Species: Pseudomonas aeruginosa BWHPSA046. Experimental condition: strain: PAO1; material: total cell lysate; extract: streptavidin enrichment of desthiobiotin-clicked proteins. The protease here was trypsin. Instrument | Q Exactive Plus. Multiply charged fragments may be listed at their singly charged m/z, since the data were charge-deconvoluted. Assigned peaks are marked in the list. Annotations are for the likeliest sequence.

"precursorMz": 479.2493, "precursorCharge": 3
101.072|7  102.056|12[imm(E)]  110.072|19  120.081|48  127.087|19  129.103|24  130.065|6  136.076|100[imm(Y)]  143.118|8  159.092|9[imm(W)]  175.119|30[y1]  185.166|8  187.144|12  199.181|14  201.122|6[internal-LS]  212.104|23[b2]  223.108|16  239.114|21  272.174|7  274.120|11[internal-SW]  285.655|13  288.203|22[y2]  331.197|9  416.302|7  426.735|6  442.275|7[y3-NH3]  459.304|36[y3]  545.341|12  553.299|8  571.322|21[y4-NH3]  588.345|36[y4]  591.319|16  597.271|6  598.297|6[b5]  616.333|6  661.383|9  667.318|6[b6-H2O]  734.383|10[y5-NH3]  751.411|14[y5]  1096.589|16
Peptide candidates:
- NPSWLSYEK[Carbamyl]LR: 0.90
PTMs: carbamylation on K9
Elemental formula: C65H98N18O19
Precursor error: +0.4 ppm
Intensity explained: 52%
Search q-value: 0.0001
Precursor neutral mass: 1434.726 Da